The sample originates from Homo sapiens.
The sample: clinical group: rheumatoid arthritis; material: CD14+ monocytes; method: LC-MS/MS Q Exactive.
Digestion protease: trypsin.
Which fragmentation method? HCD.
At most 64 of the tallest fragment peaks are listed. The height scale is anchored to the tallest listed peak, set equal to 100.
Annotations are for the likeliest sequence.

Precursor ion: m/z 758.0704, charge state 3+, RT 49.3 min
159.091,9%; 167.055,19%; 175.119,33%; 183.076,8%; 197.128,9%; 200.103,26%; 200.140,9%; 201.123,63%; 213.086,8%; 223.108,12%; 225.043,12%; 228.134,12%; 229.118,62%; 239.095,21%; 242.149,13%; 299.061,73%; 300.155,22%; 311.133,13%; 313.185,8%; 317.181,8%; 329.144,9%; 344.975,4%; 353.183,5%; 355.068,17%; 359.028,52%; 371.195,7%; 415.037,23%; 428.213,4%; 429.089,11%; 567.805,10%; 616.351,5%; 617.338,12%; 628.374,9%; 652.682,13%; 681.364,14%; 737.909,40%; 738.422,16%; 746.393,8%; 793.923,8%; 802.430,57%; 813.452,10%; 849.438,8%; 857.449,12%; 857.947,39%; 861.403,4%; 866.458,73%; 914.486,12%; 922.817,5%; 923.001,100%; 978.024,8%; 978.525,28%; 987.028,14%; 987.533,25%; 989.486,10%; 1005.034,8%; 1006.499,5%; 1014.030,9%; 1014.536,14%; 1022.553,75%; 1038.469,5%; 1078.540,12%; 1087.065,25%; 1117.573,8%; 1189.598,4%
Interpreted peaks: 175.119 -> y1 +R; 616.351 -> y5; 1006.499 -> y8 +FNE; 567.805 -> y9^2+ +K; 617.338 -> y10^2+ +V; 681.364 -> y11^2+ +Q; 737.909 -> y12^2+ +L; 802.430 -> y13^2+ +E; 866.458 -> y14^2+ +Q; 923.001 -> y15^2+ +L; 987.028 -> y16^2+ +Q; 1022.553 -> y17^2+ +A; 1087.065 -> y18^2+ +E; 229.118 -> b2 +VE; 300.155 -> b3 +A; 428.213 -> b4 +Q; 857.449 -> b15^2+; 989.486 -> y8-NH3; 1117.573 -> y9-NH3; 793.923 -> y13-NH3^2+; 857.947 -> y14-NH3^2+; 914.486 -> y15-NH3^2+; 978.024 -> y16-H2O^2+; 978.525 -> y16-NH3^2+; 1014.030 -> y17-NH3^2+; 201.123 -> a2; 200.103 -> int. AQ; 200.140 -> int. QV-CO; 228.134 -> int. QV; 242.149 -> int. QL; 311.133 -> int. EAQ-H2O; 313.185 -> int. AQL; 329.144 -> int. EAQ; 353.183 -> int. LQE-H2O; 371.195 -> int. LQE; 987.533 -> y16^2+ 13C; 1014.536 -> y17-NH3^2+ 13C
Sequences that fit: {"VEAQLQELQVKFNEGERVR": "99%"}
Mods: none
Elemental formula: C98H162N30O32
Precursor mass error: -3.4 ppm
Cleavages seen: 14 of 18
Taxon: Homo sapiens
Residues the ladder does not order: F12-E14, E16-V18